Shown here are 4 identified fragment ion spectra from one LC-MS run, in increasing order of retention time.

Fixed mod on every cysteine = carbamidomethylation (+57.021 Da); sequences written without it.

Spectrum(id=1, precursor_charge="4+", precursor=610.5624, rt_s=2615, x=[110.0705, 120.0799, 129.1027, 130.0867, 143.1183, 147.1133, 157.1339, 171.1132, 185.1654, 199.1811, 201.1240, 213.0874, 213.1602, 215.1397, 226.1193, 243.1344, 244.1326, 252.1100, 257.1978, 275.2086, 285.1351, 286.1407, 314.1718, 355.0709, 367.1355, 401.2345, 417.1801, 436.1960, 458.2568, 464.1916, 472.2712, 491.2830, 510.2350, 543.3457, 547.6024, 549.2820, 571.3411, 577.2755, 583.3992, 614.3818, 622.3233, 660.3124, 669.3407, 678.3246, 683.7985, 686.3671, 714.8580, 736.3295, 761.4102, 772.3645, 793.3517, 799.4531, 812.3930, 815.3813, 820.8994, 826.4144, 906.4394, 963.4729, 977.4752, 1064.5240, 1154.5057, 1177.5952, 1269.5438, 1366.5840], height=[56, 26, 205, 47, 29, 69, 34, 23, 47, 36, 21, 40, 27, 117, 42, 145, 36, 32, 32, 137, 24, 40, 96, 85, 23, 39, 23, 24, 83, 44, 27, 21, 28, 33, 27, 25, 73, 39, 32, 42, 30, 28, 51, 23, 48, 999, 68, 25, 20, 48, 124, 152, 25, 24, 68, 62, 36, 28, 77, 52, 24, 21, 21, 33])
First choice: RIMGLDLPDGGHLTHGFMTDKK
Certainty: 99%
Matched intensity: 70% | Organism: Homo sapiens | Stretches of unproven order: R1-M3, G10-H12, G16-F17, T19-D20
Assigned peaks: 110.0705: immonium H | 120.0799: immonium F | 129.1027: y1-H2O | 130.0867: y1-NH3 | 143.1183: internal GL-CO | 147.1133: y1 | 171.1132: internal GL | 201.1240: b3²⁺ | 213.0874: internal PD | 215.1397: internal LT | 252.1100: internal GGH | 257.1978: y2-H2O | 275.2086: y2 | 286.1407: internal GLD | 367.1355: internal DGGH | 401.2345: b3 | 417.1801: internal MGLD | 458.2568: b4 | 464.1916: internal PDGGH | 491.2830: y4 | 543.3457: a5 | 547.6024: y15³⁺ | 571.3411: b5 | 577.2755: internal PDGGHL | 622.3233: y5 | 669.3407: b6-NH3 | 686.3671: b6 | 714.8580: y13²⁺ | 772.3645: y14²⁺ | 799.4531: b7 | 812.3930: y15-NH3²⁺ | 820.8994: y15²⁺ | 826.4144: y7 | 963.4729: y8 | 1064.5240: y9 | 1177.5952: y10

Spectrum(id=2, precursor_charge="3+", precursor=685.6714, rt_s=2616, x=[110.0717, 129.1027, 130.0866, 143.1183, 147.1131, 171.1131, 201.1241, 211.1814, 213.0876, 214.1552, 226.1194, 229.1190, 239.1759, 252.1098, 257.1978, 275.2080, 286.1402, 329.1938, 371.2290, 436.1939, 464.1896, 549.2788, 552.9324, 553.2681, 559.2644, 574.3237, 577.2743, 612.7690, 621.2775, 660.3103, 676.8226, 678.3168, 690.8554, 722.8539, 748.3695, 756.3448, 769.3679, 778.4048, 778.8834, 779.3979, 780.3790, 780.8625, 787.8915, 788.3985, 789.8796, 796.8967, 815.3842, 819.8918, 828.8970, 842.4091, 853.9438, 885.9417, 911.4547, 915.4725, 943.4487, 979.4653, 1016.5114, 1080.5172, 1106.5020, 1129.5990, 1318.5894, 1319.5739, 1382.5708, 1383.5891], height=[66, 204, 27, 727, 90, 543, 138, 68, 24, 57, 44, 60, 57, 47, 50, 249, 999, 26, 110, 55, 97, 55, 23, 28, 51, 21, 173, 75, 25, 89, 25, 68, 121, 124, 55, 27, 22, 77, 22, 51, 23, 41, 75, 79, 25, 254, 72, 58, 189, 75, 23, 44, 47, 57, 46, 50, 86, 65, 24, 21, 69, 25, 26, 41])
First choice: GLDLPDGGHLTHGFM(+15.99)TDKK
Certainty: 99%
Matched intensity: 72% | Organism: Homo sapiens | Stretches of unproven order: G1-L2, P5-D6, G7-L10, G13-D17
Assigned peaks: 110.0717: immonium H | 129.1027: y1-H2O | 130.0866: y1-NH3 | 143.1183: a2 | 147.1131: y1 | 171.1131: b2 | 201.1241: internal LD-CO | 213.0876: internal PD | 229.1190: internal LD | 252.1098: internal GGH | 257.1978: y2-H2O | 275.2080: y2 | 286.1402: b3 | 464.1896: internal PDGGH | 574.3237: y5-CH4SO | 577.2743: internal PDGGHL | 690.8554: y13-CH4SO²⁺ | 722.8539: y13²⁺ | 796.8967: y15-CH4SO²⁺ | 819.8918: y15-H2O²⁺ | 828.8970: y15²⁺ | 842.4091: y7 | 915.4725: y8-CH4SO | 979.4653: y8 | 1016.5114: y9-CH4SO | 1080.5172: y9 | 1129.5990: y10-CH4SO

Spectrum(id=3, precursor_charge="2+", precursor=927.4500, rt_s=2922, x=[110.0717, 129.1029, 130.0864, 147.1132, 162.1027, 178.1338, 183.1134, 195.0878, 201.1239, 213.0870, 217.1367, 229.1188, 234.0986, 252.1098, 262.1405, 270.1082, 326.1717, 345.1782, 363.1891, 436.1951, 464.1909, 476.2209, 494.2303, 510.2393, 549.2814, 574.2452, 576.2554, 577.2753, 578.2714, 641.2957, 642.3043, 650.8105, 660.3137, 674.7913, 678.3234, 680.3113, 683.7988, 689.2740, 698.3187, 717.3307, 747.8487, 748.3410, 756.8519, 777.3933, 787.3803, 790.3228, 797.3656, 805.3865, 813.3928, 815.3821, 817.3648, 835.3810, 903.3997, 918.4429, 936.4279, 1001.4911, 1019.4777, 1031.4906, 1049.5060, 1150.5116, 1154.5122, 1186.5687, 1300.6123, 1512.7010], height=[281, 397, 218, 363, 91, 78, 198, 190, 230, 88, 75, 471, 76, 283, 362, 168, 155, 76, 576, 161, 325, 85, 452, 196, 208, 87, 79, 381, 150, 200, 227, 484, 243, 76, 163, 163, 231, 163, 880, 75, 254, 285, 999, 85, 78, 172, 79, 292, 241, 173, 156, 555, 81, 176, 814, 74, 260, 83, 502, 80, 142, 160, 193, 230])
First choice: LDLPDGGHLTHGFMTDK
Certainty: 99%
Matched intensity: 76% | Organism: Homo sapiens | Stretches of unproven order: L1-D2, P4-D5
Assigned peaks: 110.0717: immonium H | 129.1029: y1-H2O | 130.0864: y1-NH3 | 147.1132: y1 | 195.0878: internal GH | 201.1239: a2 | 213.0870: internal PD | 229.1188: b2 | 252.1098: internal GGH | 262.1405: y2 | 270.1082: internal PDG | 326.1717: internal DLP | 345.1782: y3-H2O | 363.1891: y3 | 464.1909: internal PDGGH | 476.2209: y4-H2O | 494.2303: y4 | 577.2753: internal PDGGHL | 641.2957: y5 | 650.8105: y12²⁺ | 680.3113: y6-H2O | 698.3187: y6 | 747.8487: y14-H2O²⁺ | 748.3410: y14-NH3²⁺ | 756.8519: y14²⁺ | 777.3933: a8 | 787.3803: b8-H2O | 805.3865: b8 | 813.3928: y15²⁺ | 817.3648: y7-H2O | 835.3810: y7 | 918.4429: prec-H2O²⁺ | 936.4279: y8 | 1049.5060: y9 | 1186.5687: y10 | 1300.6123: y12 | 1512.7010: y14

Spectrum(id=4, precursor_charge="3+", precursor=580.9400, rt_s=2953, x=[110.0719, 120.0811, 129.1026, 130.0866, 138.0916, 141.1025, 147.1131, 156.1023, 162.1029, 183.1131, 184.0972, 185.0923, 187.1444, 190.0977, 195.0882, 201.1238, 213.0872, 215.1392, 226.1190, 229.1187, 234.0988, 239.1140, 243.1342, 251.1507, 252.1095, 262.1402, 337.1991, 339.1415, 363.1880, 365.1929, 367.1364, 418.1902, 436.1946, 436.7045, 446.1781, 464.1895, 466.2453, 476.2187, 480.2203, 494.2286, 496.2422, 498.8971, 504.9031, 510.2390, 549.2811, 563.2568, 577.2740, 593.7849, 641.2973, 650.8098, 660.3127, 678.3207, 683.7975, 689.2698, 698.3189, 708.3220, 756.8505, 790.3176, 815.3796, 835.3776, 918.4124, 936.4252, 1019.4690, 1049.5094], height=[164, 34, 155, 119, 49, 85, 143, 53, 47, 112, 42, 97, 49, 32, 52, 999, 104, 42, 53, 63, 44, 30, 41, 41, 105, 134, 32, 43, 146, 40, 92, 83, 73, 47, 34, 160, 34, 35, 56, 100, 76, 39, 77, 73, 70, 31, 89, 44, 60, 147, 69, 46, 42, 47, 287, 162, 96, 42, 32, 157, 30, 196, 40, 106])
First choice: DLPDGGHLTHGFMTDK
Certainty: 99%
Matched intensity: 75% | Organism: Homo sapiens | Stretches of unproven order: D1-L2
Assigned peaks: 110.0719: immonium H | 120.0811: immonium F | 129.1026: y1-H2O | 130.0866: y1-NH3 | 147.1131: y1 | 185.0923: internal PD-CO | 187.1444: internal LT-CO | 195.0882: internal GH | 201.1238: a2 | 213.0872: internal PD | 215.1392: internal LT | 229.1187: b2 | 239.1140: internal TH | 251.1507: internal HL | 252.1095: internal GGH | 262.1402: y2 | 363.1880: y3 | 365.1929: internal GGHL | 367.1364: internal DGGH | 418.1902: y7²⁺ | 464.1895: internal PDGGH | 476.2187: y4-H2O | 494.2286: y4 | 504.9031: y14³⁺ | 577.2740: internal PDGGHL | 593.7849: y10²⁺ | 641.2973: y5 | 650.8098: y12²⁺ | 698.3189: y6 | 708.3220: y13²⁺ | 756.8505: y14²⁺ | 835.3776: y7 | 918.4124: y8-H2O | 936.4252: y8 | 1049.5094: y9

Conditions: Sample: Homo sapiens. Method used for fragmentation: HCD.